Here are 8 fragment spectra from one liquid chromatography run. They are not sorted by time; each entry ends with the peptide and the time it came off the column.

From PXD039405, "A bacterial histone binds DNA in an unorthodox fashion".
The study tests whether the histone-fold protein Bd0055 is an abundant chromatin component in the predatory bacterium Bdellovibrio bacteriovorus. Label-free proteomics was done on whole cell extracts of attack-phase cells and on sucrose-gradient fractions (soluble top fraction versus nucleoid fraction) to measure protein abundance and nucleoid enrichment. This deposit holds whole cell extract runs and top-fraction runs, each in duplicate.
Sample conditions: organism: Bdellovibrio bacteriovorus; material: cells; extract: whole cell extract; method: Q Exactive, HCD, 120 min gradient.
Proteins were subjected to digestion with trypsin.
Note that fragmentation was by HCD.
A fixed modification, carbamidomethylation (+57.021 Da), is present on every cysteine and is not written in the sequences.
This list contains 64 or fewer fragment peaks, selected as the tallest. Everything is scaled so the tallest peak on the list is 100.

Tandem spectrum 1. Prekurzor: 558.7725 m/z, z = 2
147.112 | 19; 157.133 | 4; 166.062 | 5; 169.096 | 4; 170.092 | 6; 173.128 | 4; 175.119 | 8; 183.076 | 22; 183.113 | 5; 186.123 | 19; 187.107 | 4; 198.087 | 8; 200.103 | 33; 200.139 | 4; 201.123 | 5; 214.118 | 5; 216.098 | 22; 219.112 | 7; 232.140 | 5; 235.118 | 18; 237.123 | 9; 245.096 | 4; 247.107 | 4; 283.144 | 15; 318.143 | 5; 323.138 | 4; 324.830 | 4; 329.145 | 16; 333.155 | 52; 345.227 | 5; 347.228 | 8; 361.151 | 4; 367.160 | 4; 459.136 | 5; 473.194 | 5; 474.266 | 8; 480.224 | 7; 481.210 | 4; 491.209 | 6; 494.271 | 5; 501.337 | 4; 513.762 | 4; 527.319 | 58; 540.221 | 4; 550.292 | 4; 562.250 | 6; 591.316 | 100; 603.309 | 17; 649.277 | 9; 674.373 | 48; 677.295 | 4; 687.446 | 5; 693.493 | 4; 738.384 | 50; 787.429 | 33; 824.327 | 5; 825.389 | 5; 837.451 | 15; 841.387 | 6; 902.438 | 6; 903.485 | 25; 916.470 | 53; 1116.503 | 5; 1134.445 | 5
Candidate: GGTYFPM(ox)TVK (99%)
Annotation:
* 147.112 = y1
* 198.087 = b3-H2O
* 216.098 = b3
* 347.228 = y3
* 361.151 = b4-H2O
* 527.319 = y5-CH4SO
* 591.316 = y5
* 738.384 = y6
* 837.451 = y7-CH4SO
Apparently also in the isolation window: AQELAEELGR/2 at m/z 558.29, with y1 175.119, b2 200.103, y2 232.140, b3 329.145, y3 345.227, y4 474.266, y5 603.309, y7 787.429, y8 916.470
tR = 70.3 min

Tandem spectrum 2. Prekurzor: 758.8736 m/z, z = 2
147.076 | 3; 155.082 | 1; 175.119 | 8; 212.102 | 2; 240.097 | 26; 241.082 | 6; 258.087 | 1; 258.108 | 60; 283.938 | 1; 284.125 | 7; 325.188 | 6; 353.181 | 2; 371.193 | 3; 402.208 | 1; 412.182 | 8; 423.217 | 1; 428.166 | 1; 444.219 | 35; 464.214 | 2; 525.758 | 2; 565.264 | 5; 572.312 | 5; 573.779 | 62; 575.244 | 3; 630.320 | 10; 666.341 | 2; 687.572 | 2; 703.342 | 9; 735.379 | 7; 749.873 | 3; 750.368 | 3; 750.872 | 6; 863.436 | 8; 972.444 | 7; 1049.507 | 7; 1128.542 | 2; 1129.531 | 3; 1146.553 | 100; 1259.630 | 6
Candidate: EQIPGEQYKPGDR (99%)
Annotation:
* 155.082 = int(PG)
* 175.119 = y1
* 240.097 = b2-H2O
* 241.082 = b2-NH3
* 258.108 = b2
* 284.125 = int(PGE)
* 353.181 = b3-H2O
* 371.193 = b3
* 412.182 = int(PGEQ)
* 423.217 = y7-H2O(2+)
* 444.219 = y4
* 565.264 = y10-NH3(2+)
* 572.312 = y5
* 573.779 = y10(2+)
* 575.244 = int(PGEQY)
* 630.320 = y11(2+)
* 703.342 = int(PGEQYK)
* 735.379 = y6
* 749.873 = parent-H2O(2+)
* 863.436 = y7
* 1049.507 = y9
* 1128.542 = y10-H2O
* 1129.531 = y10-NH3
* 1146.553 = y10
* 1259.630 = y11
tR = 55.4 min

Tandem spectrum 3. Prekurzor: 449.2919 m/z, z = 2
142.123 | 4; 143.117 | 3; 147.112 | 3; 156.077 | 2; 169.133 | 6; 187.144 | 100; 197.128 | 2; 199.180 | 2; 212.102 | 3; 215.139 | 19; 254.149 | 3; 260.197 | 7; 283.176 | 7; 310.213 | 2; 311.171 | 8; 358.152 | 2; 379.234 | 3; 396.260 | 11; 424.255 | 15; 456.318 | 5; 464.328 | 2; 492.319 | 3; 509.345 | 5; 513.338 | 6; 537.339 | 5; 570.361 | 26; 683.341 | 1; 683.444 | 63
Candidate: TILGGPVLK (99%)
Annotation:
* 147.112 = y1
* 187.144 = a2
* 197.128 = b2-H2O
* 212.102 = int(GGP)
* 215.139 = b2
* 254.149 = int(GPV)
* 260.197 = y2
* 310.213 = b3-H2O
* 311.171 = int(GGPV)
* 424.255 = b5-H2O
* 456.318 = y4
* 513.338 = y5
* 570.361 = y6
* 683.444 = y7
tR = 83.3 min

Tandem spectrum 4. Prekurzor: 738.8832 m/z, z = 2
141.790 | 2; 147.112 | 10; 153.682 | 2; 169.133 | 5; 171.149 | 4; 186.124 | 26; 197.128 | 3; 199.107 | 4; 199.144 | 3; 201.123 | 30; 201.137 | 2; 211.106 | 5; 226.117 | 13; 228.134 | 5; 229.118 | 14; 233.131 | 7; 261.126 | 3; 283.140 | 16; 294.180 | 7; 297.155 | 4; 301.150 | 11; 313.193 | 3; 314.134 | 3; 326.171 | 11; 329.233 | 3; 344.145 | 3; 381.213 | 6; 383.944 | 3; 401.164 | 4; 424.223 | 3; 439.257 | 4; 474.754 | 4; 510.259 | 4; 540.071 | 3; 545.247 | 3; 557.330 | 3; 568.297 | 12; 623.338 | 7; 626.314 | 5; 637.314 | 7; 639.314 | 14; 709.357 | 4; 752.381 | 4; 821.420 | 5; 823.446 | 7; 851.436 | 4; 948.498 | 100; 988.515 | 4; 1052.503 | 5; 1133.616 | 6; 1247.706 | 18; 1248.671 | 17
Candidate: DLDGKPVELESFK (99%)
Annotation:
* 147.112 = y1
* 169.133 = int(PV-CO)
* 186.124 = int(GK)
* 197.128 = int(PV)
* 201.123 = a2
* 211.106 = b2-H2O
* 229.118 = b2
* 294.180 = y2
* 301.150 = int(DGK)
* 326.171 = int(PVE)
* 344.145 = b3
* 381.213 = y3
* 401.164 = b4
* 439.257 = int(PVEL)
* 474.754 = y8(2+)
* 510.259 = y4
* 568.297 = int(PVELE)
* 623.338 = y5
* 626.314 = b6
* 752.381 = y6
* 851.436 = y7
* 948.498 = y8
* 1133.616 = y10
tR = 90.1 min

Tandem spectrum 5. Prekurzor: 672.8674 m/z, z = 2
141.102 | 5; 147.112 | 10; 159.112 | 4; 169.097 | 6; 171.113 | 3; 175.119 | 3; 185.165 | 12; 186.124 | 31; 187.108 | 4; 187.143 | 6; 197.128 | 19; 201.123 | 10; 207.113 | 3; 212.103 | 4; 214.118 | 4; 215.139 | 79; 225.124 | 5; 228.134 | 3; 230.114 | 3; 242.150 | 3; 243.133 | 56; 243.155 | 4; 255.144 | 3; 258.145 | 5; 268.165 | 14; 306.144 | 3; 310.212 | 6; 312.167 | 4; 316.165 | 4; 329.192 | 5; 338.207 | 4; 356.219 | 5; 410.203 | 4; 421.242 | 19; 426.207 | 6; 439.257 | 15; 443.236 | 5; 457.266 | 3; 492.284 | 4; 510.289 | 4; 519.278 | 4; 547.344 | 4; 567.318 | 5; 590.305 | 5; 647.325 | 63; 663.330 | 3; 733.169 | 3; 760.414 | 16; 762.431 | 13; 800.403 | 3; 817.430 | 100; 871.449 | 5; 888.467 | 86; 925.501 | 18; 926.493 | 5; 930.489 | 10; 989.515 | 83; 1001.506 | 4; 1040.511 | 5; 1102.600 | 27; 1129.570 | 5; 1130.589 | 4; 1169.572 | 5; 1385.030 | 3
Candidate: ELLTAGLGFNGPR (99%)
Annotation:
* 171.113 = int(GL)
* 175.119 = y1
* 212.103 = int(TAG-H2O)
* 215.139 = a2
* 225.124 = b2-H2O
* 228.134 = int(GLG)
* 230.114 = int(TAG)
* 242.150 = int(AGL)
* 243.133 = b2
* 255.144 = y2-NH3
* 312.167 = y3-NH3
* 329.192 = y3
* 338.207 = b3-H2O
* 356.219 = b3
* 426.207 = y4-NH3
* 439.257 = b4-H2O
* 443.236 = y4
* 457.266 = b4
* 510.289 = b5-H2O
* 567.318 = b6-H2O
* 590.305 = y5
* 647.325 = y6
* 760.414 = y7
* 800.403 = y8-NH3
* 817.430 = y8
* 871.449 = y9-NH3
* 888.467 = y9
* 989.515 = y10
* 1102.600 = y11
tR = 114.4 min

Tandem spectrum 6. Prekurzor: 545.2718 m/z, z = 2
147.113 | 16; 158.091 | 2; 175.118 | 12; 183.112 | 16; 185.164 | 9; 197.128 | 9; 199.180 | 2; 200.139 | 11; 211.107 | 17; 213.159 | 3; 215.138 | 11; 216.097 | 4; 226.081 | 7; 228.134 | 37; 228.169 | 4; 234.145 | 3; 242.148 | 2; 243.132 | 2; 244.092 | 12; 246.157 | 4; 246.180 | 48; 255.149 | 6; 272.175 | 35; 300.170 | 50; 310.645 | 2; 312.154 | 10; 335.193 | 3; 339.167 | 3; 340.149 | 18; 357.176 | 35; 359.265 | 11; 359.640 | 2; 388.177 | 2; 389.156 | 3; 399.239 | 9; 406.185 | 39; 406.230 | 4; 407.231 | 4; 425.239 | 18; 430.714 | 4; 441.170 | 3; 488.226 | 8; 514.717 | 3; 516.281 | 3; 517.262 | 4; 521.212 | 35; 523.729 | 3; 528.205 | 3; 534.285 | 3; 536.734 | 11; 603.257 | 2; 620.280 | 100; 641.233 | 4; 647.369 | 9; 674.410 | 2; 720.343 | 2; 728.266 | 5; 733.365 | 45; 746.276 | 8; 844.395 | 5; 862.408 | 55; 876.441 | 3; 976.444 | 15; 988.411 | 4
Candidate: LNEIVDCAR (99%)
Annotation:
* 158.091 = y1-NH3
* 175.118 = y1
* 185.164 = int(IV-CO)
* 200.139 = a2
* 211.107 = b2-NH3
* 213.159 = int(IV)
* 215.138 = int(EI-CO)
* 216.097 = int(NE-CO)
* 226.081 = int(NE-H2O)
* 228.134 = b2
* 243.132 = int(EI)
* 244.092 = int(NE)
* 246.157 = y2
* 310.645 = y5(2+)
* 339.167 = b3-H2O
* 340.149 = b3-NH3
* 357.176 = b3
* 388.177 = y3-H2O
* 389.156 = y3-NH3
* 406.185 = y3
* 521.212 = y4
* 603.257 = y5-NH3
* 620.280 = y5
* 733.365 = y6
* 844.395 = b7
* 862.408 = y7
* 976.444 = y8
tR = 61.3 min

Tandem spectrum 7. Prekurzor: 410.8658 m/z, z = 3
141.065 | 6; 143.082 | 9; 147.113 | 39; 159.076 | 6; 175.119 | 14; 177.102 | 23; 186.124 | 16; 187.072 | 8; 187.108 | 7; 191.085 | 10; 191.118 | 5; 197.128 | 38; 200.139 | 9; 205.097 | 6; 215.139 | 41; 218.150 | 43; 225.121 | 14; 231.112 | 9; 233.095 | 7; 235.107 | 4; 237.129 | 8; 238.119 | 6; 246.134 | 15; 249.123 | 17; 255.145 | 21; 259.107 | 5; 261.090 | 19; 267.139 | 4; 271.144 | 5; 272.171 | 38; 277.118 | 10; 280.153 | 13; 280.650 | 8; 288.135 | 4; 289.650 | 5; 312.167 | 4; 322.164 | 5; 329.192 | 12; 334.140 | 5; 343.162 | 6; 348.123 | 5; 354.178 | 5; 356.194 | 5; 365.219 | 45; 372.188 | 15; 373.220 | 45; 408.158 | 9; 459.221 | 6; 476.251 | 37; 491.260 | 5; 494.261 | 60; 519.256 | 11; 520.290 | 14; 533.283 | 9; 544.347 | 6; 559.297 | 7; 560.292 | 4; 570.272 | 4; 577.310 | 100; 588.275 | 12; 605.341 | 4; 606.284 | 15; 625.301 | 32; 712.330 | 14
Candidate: GKGEFSMEFAK (99%)
Annotation:
* 147.113 = y1
* 186.124 = b2
* 200.139 = y2-H2O
* 218.150 = y2
* 334.140 = int(GEF)
* 348.123 = int(SME)
* 354.178 = b4-H2O
* 365.219 = y3
* 372.188 = b4
* 408.158 = int(MEF)
* 476.251 = y4-H2O
* 491.260 = a5
* 494.261 = y4
* 519.256 = b5
* 588.275 = b6-H2O
* 606.284 = b6
* 625.301 = y5
* 712.330 = y6
tR = 68.5 min

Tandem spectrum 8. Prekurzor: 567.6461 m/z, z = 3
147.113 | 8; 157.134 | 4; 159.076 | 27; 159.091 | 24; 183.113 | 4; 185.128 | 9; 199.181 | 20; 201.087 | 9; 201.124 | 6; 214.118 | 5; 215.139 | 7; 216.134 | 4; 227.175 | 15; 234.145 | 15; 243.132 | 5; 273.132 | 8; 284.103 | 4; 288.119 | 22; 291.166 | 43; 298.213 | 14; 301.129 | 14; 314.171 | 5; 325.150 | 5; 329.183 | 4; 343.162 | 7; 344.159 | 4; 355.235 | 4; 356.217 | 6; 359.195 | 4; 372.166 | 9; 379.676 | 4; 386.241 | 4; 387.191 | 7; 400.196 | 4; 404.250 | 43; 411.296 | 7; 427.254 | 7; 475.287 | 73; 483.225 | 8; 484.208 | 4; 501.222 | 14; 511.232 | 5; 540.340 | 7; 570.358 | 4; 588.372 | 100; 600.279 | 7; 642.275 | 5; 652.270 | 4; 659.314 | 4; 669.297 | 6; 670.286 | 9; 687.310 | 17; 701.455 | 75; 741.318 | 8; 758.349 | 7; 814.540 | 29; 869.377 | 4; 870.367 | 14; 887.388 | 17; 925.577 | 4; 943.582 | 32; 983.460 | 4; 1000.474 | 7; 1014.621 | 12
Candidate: SAEVNWAEIIIALGSK (99%)
Annotation:
* 147.113 = y1
* 157.134 = int(IA-CO)
* 159.076 = b2
* 159.091 = immonium W
* 185.128 = int(IA)
* 199.181 = int(II-CO)
* 201.087 = int(AE)
* 214.118 = int(VN)
* 215.139 = int(EI-CO)
* 216.134 = y2-H2O
* 227.175 = int(II)
* 234.145 = y2
* 243.132 = int(EI)
* 273.132 = int(NW-CO)
* 288.119 = b3
* 291.166 = y3
* 298.213 = int(IIA)
* 301.129 = int(NW)
* 314.171 = int(AEI)
* 325.150 = int(EVN-H2O)
* 329.183 = int(ALGS)
* 343.162 = int(EVN)
* 355.235 = int(IALG)
* 356.217 = int(EII)
* 359.195 = a4
* 372.166 = int(NWA)
* 386.241 = y4-H2O
* 387.191 = b4
* 400.196 = int(VNW)
* 404.250 = y4
* 411.296 = int(IIIA)
* 427.254 = int(AEII)
* 475.287 = y5
* 483.225 = b5-H2O
* 484.208 = b5-NH3
* 570.358 = y6-H2O
* 588.372 = y6
* 659.314 = a6
* 669.297 = b6-H2O
* 670.286 = b6-NH3
* 687.310 = b6
* 701.455 = y7
* 741.318 = b7-NH3
* 758.349 = b7
* 814.540 = y8
* 869.377 = b8-H2O
* 870.367 = b8-NH3
* 887.388 = b8
* 925.577 = y9-H2O
* 943.582 = y9
* 1000.474 = b9
* 1014.621 = y10
tR = 140.2 min